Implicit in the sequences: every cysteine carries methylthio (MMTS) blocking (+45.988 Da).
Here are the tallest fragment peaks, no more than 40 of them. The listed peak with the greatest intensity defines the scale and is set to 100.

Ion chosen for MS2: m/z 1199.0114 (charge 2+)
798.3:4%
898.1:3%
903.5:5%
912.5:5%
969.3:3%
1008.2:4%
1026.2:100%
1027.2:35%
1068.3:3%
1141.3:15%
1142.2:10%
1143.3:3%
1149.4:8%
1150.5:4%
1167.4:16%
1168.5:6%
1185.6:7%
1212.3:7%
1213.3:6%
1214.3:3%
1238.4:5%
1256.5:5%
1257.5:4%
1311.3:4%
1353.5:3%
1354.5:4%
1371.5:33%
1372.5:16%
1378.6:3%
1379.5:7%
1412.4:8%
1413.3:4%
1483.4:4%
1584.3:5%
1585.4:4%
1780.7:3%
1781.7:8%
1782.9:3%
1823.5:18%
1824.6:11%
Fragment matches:
1008.2 → y9-H2O
1026.2 → y9
1027.2 → y9 iso1
1068.3 → b11-H2O
1141.3 → y10
1142.2 → y10 iso1
1167.4 → b12-H2O
1185.6 → b12
1212.3 → y11
1213.3 → y11 iso1
1238.4 → b13-H2O
1256.5 → b13
1257.5 → b13 iso1
1311.3 → y12
1353.5 → b14-H2O
1354.5 → b14-NH3
1371.5 → b14
1372.5 → b14 iso1
1412.4 → y13
1413.3 → y13 iso1
1483.4 → y14
1823.5 → y18
1824.6 → y18 iso1
Proposed sequence: ETTELPAATATVADPPNCSECGK (fairly high, 90%)
Modifications: only the fixed ones
Formula: C96H157N25O38S4
Matched intensity: 81%
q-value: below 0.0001
From protein: PDZ and LIM domain protein Zasp (BEMITA_LOCUS6329, A0A9P0CF36)
Location: 275-297
Protein's organism: Bemisia tabaci
Neutral mass: 2396.008 Da
Residues the ladder does not order: E1-L5, P6-T9, P15-K23

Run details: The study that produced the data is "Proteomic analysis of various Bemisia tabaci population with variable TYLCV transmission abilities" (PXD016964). The sample was sourced from Bemisia tabaci. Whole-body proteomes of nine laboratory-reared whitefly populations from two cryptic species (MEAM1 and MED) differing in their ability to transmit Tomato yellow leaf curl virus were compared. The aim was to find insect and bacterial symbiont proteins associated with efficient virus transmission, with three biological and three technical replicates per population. The sample: material: whole adult insects; medium: cotton seedlings. The enzyme used for digestion was trypsin. Spectrometer: LTQ Orbitrap Velos. Expect fragment mass errors of up to 0.5 m/z.